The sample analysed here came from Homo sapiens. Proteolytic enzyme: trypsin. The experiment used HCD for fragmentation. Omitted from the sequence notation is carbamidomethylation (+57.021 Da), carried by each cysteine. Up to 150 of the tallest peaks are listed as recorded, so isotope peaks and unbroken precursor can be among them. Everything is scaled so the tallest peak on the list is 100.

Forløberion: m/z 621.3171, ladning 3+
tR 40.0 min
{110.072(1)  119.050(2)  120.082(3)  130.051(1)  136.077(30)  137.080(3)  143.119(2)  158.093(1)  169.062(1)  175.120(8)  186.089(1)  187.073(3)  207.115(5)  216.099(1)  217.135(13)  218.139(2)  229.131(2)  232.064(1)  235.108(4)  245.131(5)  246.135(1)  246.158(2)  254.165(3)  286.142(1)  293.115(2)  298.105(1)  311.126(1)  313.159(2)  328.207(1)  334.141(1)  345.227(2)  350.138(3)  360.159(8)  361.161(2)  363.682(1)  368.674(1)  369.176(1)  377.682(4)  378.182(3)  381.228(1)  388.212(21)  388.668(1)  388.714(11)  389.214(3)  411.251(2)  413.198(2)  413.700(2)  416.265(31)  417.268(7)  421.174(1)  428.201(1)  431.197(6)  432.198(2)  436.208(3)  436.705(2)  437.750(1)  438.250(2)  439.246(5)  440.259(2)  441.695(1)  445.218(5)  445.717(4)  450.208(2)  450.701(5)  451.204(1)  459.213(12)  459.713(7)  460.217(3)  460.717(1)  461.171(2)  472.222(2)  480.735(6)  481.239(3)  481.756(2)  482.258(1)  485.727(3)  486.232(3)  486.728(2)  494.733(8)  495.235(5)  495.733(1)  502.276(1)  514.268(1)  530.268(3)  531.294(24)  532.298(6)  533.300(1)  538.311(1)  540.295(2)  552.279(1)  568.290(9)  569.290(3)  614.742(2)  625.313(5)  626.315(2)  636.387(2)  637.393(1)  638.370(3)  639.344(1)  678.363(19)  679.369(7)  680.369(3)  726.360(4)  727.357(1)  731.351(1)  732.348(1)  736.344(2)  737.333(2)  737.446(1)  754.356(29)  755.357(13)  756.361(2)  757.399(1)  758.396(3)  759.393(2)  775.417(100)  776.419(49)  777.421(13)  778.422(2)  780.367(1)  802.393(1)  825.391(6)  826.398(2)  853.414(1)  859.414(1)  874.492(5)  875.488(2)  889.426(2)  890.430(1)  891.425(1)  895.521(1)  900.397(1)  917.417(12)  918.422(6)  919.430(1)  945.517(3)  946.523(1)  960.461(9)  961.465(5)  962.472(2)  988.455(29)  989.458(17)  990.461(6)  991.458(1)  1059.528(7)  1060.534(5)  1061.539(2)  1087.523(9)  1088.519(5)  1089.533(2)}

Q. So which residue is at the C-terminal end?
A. Residue: arginine (R).

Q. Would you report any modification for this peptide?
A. No modification to report.

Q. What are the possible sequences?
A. PRGQEGEYAVPFDAVAR
How sure: very strong
Next best: none

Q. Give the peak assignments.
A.
  120.082 Imm-F
  136.077 Imm-Y
  137.080 Imm-Y isotope
  158.093 y1-NH3
  169.062 internal-EG-H2O
  175.120 y1
  186.089 internal-GQ
  187.073 internal-EG
  207.115 internal-YA-CO
  217.135 internal-PF-CO
  218.139 internal-PF-CO isotope
  229.131 y2-NH3
  235.108 internal-YA
  245.131 internal-PF
  246.135 internal-PF isotope
  246.158 y2
  254.165 b2
  286.142 internal-DAV
  293.115 internal-EY
  313.159 b6²⁺
  334.141 internal-FDA
  345.227 y3
  350.138 internal-GEY
  360.159 internal-PFD
  361.161 internal-PFD isotope
  368.674 b7-H2O²⁺
  369.176 b7-H2O²⁺ isotope
  377.682 b7²⁺
  378.182 b7²⁺ isotope
  388.212 y7²⁺
  388.714 y7²⁺ isotope
  389.214 y7²⁺ 2nd isotope
  411.251 a4
  416.265 y4
  417.268 y4 isotope
  421.174 internal-GEYA
  431.197 internal-PFDA
  432.198 internal-PFDA isotope
  437.750 y8²⁺
  439.246 b4
  450.208 b8-H2O²⁺
  450.701 b8-NH3²⁺
  451.204 b8-NH3²⁺ isotope
  459.213 b8²⁺
  459.713 b8²⁺ isotope
  460.217 b8²⁺ 2nd isotope
  460.717 b8²⁺ 3rd isotope
  485.727 b9-H2O²⁺
  486.232 b9-H2O²⁺ isotope
  494.733 b9²⁺
  495.235 b9²⁺ isotope
  495.733 b9²⁺ 2nd isotope
  514.268 y5-NH3
  530.268 internal-PFDAV
  531.294 y5
  532.298 y5 isotope
  533.300 y5 2nd isotope
  540.295 a5
  568.290 b5
  569.290 b5 isotope
  625.313 b6
  626.315 b6 isotope
  678.363 y6
  679.369 y6 isotope
  680.369 y6 2nd isotope
  726.360 a7
  727.357 a7 isotope
  736.344 b7-H2O
  737.333 b7-NH3
  754.356 b7
  755.357 b7 isotope
  756.361 b7 2nd isotope
  757.399 y7-H2O
  758.396 y7-NH3
  759.393 y7-NH3 isotope
  775.417 y7
  776.419 y7 isotope
  777.421 y7 2nd isotope
  778.422 y7 3rd isotope
  874.492 y8
  875.488 y8 isotope
  889.426 a8
  890.430 a8 isotope
  891.425 a8 2nd isotope
  900.397 b8-NH3
  917.417 b8
  918.422 b8 isotope
  919.430 b8 2nd isotope
  945.517 y9
  946.523 y9 isotope
  960.461 a9
  961.465 a9 isotope
  962.472 a9 2nd isotope
  988.455 b9
  989.458 b9 isotope
  990.461 b9 2nd isotope
  991.458 b9 3rd isotope
  1059.528 a10
  1060.534 a10 isotope
  1061.539 a10 2nd isotope
  1087.523 b10
  1088.519 b10 isotope

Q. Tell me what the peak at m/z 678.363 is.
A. m/z 678.363 represents y6, namely the last 6 residues (FDAVAR), charge 1+.

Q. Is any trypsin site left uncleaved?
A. 1 missed, following R2.

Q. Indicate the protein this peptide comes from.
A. Docking protein 2 (DOK2, O60496), residues 292 to 308.